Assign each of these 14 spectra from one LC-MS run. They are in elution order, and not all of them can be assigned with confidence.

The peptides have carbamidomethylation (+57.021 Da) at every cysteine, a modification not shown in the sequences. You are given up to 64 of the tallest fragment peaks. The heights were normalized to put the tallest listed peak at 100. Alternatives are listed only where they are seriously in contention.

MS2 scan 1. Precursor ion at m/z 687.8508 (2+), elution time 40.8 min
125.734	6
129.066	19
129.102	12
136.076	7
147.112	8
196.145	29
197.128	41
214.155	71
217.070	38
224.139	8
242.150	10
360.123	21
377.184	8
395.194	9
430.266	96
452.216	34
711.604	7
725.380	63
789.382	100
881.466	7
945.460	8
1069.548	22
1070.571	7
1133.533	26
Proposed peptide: QISTGVPM[+15.9949]DPSVK (probable, 90%)
Cleavages seen: 5 of 12
Order not fixed by the main ion series: Q1-I2, S3-T4, G5-V6, P7-D9, P10-V12
Annotated peaks:
129.102: y1-H2O
147.112: y1
197.128: int. VP
214.155: a2
224.139: b2-H2O
242.150: b2
360.123: int. PM[+15.9949]D
395.194: y7²⁺
430.266: y4
725.380: y7-CH4SO
789.382: y7
881.466: y9-CH4SO
945.460: y9
1069.548: y11-CH4SO
1133.533: y11

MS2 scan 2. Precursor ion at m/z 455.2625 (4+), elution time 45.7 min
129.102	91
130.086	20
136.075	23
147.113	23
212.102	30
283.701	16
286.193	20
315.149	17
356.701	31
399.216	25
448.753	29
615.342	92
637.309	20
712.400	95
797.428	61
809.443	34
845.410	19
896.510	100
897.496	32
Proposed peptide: KAHPYSIVIPPPNVTGK (probable, 90%)
Cleavages seen: 6 of 16
From protein: Valine--tRNA ligase (valS, A0AAX1K2X7)
Order not fixed by the main ion series: K1-I7, P12-G16
Annotated peaks:
129.102: y1-H2O
130.086: y1-NH3
136.075: Y immonium
147.113: y1
212.102: int. PN
356.701: y7²⁺
399.216: b7²⁺
448.753: b8²⁺
615.342: y6
712.400: y7
797.428: b7
809.443: y8
896.510: b8

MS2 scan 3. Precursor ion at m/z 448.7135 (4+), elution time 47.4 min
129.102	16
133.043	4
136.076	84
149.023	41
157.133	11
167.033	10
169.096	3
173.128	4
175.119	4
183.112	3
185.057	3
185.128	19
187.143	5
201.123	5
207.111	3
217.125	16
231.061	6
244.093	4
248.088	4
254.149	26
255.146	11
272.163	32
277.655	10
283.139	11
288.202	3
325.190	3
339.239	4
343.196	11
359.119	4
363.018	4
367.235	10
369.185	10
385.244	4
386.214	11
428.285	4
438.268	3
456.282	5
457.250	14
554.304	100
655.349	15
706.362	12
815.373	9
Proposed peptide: LASLAYDDQCTPANPR (confident, 99%)
Cleavages seen: 10 of 15
From protein: Aldehyde-alcohol dehydrogenase (adhE, A0AAX1K2M4)
Order not fixed by the main ion series: L1-A2, Y6-Q9, N14-P15
Annotated peaks:
133.043: C(cam) immonium
136.076: Y immonium
157.133: a2
169.096: int. PA
173.128: int. SL-CO
175.119: y1
183.112: int. SL-H2O
185.128: b2
201.123: int. SL
231.061: int. DD
244.093: int. DQ
254.149: b3-H2O
255.146: y2-NH3
272.163: b3
277.655: y5²⁺
283.139: int. PAN
343.196: int. ASLA
359.119: int. DDQ
367.235: b4-H2O
369.185: y3-NH3
385.244: b4
386.214: y3
428.285: a5
438.268: b5-H2O
456.282: b5
457.250: y4
554.304: y5
655.349: y6
815.373: y7

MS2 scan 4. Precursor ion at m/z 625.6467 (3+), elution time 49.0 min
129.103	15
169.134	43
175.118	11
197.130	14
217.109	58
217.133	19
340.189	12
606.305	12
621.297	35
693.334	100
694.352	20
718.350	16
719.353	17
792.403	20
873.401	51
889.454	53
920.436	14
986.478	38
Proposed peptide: KIM[+15.9949]EEPELPVSATCVR (probable, 90%)
Cleavages seen: 6 of 15
From protein: Aspartate-semialdehyde dehydrogenase (asd, P10539)
Order not fixed by the main ion series: K1-E7, A12-V15
Annotated peaks:
169.134: int. PV-CO
175.118: y1
197.130: int. PV
340.189: int. PEL
606.305: y5
693.334: y6
792.403: y7
873.401: b7
889.454: y8
986.478: b8

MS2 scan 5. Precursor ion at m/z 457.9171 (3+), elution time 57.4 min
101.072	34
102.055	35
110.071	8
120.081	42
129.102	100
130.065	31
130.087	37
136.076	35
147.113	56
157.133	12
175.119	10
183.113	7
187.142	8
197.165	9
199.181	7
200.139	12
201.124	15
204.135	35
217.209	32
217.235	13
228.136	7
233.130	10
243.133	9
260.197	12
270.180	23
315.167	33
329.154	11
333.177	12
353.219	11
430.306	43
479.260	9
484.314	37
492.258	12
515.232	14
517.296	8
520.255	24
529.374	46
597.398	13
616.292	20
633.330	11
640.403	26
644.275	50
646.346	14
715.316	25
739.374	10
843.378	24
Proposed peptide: DGRWEAQVGLIK (confident, 99%)
Cleavages seen: 9 of 11
From protein: Endonuclease MutS2 (mutS2, Q8DSD1)
Order not fixed by the main ion series: D1-R3
Annotated peaks:
101.072: Q immonium
102.055: E immonium
129.102: y1-H2O
130.087: y1-NH3
147.113: y1
187.142: y3²⁺
260.197: y2
270.180: int. VGL
329.154: b3
430.306: y4
515.232: b4
529.374: y5
640.403: y6-NH3
644.275: b5
715.316: b6
843.378: b7

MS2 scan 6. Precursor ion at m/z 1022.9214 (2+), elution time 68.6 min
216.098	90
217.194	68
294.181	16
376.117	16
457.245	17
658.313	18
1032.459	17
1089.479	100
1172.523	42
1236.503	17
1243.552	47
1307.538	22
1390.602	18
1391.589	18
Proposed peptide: TNMDEFAM[+15.9949]GGSTENSYFK (probable, 90%)
Cleavages seen: 8 of 17
From protein: Glutamyl-tRNA(Gln) amidotransferase subunit A (gatA, Q8DSG5)
Order not fixed by the main ion series: T1-N2, M3-F6, G10-E13, N14-S15, F17-K18
Annotated peaks:
216.098: b2
294.181: y2
376.117: int. MDE
457.245: y3
658.313: y5
1032.459: y9
1089.479: y10
1172.523: y11-CH4SO
1236.503: y11
1243.552: y12-CH4SO
1307.538: y12

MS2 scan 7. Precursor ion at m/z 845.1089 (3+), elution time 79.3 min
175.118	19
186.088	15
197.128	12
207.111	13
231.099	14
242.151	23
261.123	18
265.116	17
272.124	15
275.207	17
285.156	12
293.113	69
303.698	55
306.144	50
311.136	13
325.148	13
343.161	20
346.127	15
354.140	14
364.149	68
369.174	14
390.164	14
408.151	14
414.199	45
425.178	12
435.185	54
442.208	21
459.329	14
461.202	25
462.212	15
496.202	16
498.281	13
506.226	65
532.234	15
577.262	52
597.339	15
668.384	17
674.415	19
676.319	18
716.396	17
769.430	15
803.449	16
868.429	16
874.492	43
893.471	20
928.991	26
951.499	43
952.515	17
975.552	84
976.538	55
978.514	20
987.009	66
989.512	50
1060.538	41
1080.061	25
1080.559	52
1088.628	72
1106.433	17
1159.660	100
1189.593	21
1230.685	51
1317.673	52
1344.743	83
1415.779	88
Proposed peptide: AAYEAAVAANNAANAALTAENTAIKK picked at isotope +1 (probable, 90%)
Cleavages seen: 17 of 25
Order not fixed by the main ion series: A1-Y3, A9-A12, N21-T22, A23-I24
Annotated peaks:
186.088: int. AN
242.151: int. AAV
265.116: int. YE-CO
272.124: int. EAA
275.207: y2
293.113: int. YE
306.144: b3
364.149: int. AYE
435.185: b4
459.329: y4
506.226: b5
577.262: b6
674.415: y6
676.319: b7
803.449: y7
874.492: y8
893.471: y18²⁺
928.991: y19²⁺
975.552: y9
978.514: y20²⁺
1088.628: y10
1159.660: y11
1230.685: y12
1344.743: y13
1415.779: y14

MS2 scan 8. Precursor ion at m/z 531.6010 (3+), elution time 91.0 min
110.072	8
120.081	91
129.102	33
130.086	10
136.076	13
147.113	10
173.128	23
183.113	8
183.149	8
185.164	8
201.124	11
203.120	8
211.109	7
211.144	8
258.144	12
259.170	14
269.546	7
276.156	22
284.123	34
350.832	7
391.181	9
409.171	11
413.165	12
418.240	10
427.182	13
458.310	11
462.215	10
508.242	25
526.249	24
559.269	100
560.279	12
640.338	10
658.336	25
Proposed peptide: EVDTVLFMVPADEK (probable, 90%)
Cleavages seen: 6 of 13
From protein: GTPase Era (era, P37214)
Order not fixed by the main ion series: E1-M8
Annotated peaks:
120.081: F immonium
129.102: y1-H2O
130.086: y1-NH3
147.113: y1
201.124: a2
211.109: b2-H2O
258.144: y2-H2O
276.156: y2
284.123: int. PAD
391.181: y3
413.165: int. PADE
427.182: b4-H2O
462.215: y4
526.249: b5-H2O
559.269: y5
640.338: y6-H2O
658.336: y6

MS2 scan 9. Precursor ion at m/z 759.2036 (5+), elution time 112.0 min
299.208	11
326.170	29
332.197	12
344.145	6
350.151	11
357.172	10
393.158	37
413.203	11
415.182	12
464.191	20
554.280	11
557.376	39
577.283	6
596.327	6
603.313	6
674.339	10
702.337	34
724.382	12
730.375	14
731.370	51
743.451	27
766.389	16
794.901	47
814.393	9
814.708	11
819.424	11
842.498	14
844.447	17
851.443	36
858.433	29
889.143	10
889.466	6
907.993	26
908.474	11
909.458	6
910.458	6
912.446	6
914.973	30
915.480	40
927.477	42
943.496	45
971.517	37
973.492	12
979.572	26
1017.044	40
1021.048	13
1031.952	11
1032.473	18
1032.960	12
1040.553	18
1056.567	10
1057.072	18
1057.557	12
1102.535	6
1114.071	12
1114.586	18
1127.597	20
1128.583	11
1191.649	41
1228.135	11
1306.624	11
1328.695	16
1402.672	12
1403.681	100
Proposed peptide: ALNELEKEISPLDLDAVIISHYHPDHVADLGVLR (probable, 90%)
Cleavages seen: 16 of 33
From protein: MBL fold metallo-hydrolase (IGS65_006335, A0AAX1K0V8)
Order not fixed by the main ion series: A1-E8, P11-L12, D13-L14, S20-Y22, P24-D25, A28-D29, L30-R34
Annotated peaks:
326.170: int. PLD
344.145: int. DLD
413.203: int. SPLD
415.182: int. DLDA
554.280: int. PLDLD
557.376: y5
596.327: y11²⁺
743.451: y7
842.498: y8
858.433: y15²⁺
889.143: y24³⁺
909.458: b8-H2O
910.458: b8-NH3
914.973: y16²⁺
915.480: y16²⁺+i
927.477: b8
971.517: y17²⁺
979.572: y9
1021.048: y18²⁺
1040.553: b9
1056.567: y19²⁺
1057.072: y19²⁺+i
1114.071: y20²⁺
1127.597: b10
1191.649: y11
1228.135: y22²⁺
1328.695: y12

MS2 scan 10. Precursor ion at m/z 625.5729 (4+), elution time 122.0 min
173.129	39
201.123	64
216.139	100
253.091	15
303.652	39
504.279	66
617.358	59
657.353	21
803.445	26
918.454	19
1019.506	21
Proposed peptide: DIKPSGTGESPLANLTDWLEVTR (possible, 60%)
Annotated peaks:
201.123: a2
504.279: y4
617.358: y5
803.445: y6
918.454: y7
1019.506: y8

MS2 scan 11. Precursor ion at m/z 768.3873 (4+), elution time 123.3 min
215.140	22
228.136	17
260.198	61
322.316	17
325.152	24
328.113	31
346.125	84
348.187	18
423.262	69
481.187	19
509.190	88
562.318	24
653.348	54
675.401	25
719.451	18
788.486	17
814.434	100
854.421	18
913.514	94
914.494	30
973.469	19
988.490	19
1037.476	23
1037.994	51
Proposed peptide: TMEHFSTQNGNLLGLESANIVLDYYLK (possible, 60%)
Annotated peaks:
260.198: y2
423.262: y3
481.187: b4-H2O
814.434: y6
913.514: y7

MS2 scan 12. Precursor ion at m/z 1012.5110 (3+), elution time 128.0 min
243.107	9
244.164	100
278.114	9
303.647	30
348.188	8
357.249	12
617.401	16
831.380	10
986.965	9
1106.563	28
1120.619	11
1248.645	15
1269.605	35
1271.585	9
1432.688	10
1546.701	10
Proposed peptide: KFPTINEEFYYNQLENGMTVFLIPK (probable, 90%)
Cleavages seen: 8 of 24
From protein: Insulinase family protein (IGS65_007535, A0AAX1K1A2)
Order not fixed by the main ion series: K1-F9, Q13-L14, E15-V20, F21-L22, P24-K25
Annotated peaks:
243.107: int. NQ
244.164: y2
278.114: int. YN
348.188: int. TVF
357.249: y3
617.401: y5
1106.563: b9
1248.645: y11
1269.605: b10
1432.688: b11
1546.701: b12

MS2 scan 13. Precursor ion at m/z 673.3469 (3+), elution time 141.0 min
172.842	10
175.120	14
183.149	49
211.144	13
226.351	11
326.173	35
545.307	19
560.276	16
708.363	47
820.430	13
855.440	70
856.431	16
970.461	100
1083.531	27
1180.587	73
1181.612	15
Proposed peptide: FSFETILPIDFYQELR (probable, 90%)
Cleavages seen: 7 of 15
From protein: DNA polymerase III PolC-type (polC, Q8DWE0)
Order not fixed by the main ion series: F1-L7, Q13-L15
Annotated peaks:
175.120: y1
183.149: int. LP-CO
211.144: int. LP
326.173: int. PID
545.307: y4
708.363: y5
820.430: b7-H2O
855.440: y6
970.461: y7
1083.531: y8
1180.587: y9

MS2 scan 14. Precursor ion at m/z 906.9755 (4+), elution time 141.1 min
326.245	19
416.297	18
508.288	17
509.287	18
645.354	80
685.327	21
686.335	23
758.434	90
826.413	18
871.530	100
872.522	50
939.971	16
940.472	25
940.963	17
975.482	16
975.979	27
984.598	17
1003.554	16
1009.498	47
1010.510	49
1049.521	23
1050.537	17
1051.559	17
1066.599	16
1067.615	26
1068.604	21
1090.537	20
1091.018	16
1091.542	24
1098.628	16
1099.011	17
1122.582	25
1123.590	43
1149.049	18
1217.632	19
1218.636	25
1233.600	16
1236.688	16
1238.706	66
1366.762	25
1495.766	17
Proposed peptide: SAQLGIGMVHQHFMLVEAFTVTENIILGNEVVK (possible, 60%)
Annotated peaks:
645.354: y6
758.434: y7
871.530: y8
939.971: b17²⁺
940.472: b17²⁺+i
975.482: b18²⁺
975.979: b18²⁺+i
984.598: y9
1090.537: b20-H2O²⁺
1091.018: b20-NH3²⁺
1122.582: b11

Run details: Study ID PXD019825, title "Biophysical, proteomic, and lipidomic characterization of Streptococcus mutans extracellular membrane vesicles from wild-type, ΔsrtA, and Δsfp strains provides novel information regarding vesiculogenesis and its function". The origin of the sample is Streptococcus mutans serotype C. Sample details: material: cytoplasmic membrane; medium: Terleckyj defined medium; genotype: srtA deletion. Proteolytic enzyme: trypsin. Instrument of acquisition: Q Exactive HF.